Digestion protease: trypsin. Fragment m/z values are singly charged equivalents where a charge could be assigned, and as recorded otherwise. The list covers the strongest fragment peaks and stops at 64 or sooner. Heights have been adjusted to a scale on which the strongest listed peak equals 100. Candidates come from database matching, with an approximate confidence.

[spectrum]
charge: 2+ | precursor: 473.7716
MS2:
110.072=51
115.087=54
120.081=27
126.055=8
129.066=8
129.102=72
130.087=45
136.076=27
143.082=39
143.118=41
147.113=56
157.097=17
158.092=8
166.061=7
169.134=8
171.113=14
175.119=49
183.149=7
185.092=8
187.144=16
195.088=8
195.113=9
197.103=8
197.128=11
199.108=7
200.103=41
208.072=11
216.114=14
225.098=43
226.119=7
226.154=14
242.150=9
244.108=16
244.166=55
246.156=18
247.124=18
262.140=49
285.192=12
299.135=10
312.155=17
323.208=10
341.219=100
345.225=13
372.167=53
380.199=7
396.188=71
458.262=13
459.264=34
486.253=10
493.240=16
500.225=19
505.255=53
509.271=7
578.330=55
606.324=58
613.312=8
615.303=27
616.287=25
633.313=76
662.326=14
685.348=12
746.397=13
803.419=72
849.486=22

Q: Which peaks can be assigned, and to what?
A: 129.10 is y(1)-H2O, 130.09 is y(1)-NH3, 147.11 is y(1), 195.11 is b(2), 226.15 is y(2)-H2O, 244.17 is y(2), 299.14 is int(PSN), 323.21 is y(3)-H2O, 341.22 is y(3), 396.19 is b(4), 493.24 is b(5), 509.27 is int(PSNPL), 578.33 is a(6), 606.32 is b(6), 849.49 is y(8)

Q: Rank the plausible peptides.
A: PPSNPLPPK
Conf.: 99%

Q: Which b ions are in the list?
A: b2, b4, b5 and b6.

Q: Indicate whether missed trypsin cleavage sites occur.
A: Missed cleavages: none.